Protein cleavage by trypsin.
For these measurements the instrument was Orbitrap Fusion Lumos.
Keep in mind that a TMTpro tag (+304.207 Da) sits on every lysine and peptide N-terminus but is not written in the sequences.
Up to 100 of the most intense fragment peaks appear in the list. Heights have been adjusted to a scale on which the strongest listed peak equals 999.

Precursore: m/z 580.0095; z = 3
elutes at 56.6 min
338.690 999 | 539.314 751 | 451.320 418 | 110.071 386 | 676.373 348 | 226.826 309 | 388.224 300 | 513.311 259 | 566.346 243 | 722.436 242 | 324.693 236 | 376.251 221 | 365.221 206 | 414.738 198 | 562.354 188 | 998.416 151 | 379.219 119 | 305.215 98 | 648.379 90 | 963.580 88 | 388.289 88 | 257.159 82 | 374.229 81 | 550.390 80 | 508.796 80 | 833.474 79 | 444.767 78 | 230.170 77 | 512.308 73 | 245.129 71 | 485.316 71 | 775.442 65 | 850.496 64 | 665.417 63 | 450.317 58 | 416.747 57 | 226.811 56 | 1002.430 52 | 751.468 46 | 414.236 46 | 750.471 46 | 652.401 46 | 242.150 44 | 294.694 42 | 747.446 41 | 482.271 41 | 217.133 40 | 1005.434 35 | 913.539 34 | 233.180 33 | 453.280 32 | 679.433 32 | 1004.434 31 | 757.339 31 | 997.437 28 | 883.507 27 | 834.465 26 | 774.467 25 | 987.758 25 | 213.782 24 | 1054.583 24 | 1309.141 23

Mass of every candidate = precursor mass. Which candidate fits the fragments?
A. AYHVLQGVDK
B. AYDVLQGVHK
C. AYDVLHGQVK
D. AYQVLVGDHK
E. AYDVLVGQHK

A
The number of matched b and y ions is 14 for A, 4 for B, 4 for C, 4 for D and 4 for E.

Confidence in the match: 99%
Annotated peaks:
110.071  immonium H
242.150  internal LQ
305.215  intact tag
338.690  b3^2+
376.251  b1
379.219  b4-H2O^2+
388.224  b4^2+
416.747  y5-H2O^2+
444.767  b5^2+
451.320  y1
508.796  b6^2+
539.314  b2
566.346  y2
648.379  a3
665.417  y3
676.373  b3
722.436  y4
747.446  a4
775.442  b4
833.474  y5-NH3
850.496  y5
963.580  y6